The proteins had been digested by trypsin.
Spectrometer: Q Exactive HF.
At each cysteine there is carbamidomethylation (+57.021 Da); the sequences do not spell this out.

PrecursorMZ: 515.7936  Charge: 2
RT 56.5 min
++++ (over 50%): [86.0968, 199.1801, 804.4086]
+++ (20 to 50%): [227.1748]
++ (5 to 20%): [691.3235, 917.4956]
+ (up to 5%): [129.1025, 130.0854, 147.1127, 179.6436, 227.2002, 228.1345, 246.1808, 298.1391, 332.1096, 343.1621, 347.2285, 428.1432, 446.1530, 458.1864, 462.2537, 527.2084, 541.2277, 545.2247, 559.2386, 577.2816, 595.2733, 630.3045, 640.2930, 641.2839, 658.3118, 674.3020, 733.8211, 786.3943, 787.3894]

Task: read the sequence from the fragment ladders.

From precursor m/z 515.7936 and charge 2+, the neutral mass comes to 1029.573 Da.

From a start of water plus a proton (19.018), the y ions read from the C-terminal end:
y1 147.1127: +128.0949 = K
y2 246.1808: +99.0681 = V
y3 347.2285: +101.0477 = T
y4 462.2537: +115.0252 = D
y5 577.2816: +115.0279 = D
y6 691.3235: +114.0419 = N
y7 804.4086: +113.0851 = L/I
y8 917.4956: +113.0870 = L/I
Difference between MH+ and the last y ion: 113.08 = L/I

Sequence matched: IILNDDTVK (theoretical mass 1029.571 Da). These steps cannot tell L from I.

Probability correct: 0.99
Assignments: 147.1127 y1; 246.1808 y2; 347.2285 y3; 462.2537 y4; 577.2816 y5; 691.3235 y6; 804.4086 y7; 917.4956 y8; 227.1748 b2; 129.1025 y1-H2O; 130.0854 y1-NH3; 674.3020 y6-NH3; 786.3943 y7-H2O; 787.3894 y7-NH3; 199.1801 a2; 228.1345 int(LN); 332.1096 int(DDT); 343.1621 int(LND); 446.1530 int(NDDT); 458.1864 int(LNDD); 86.0968 immonium L/I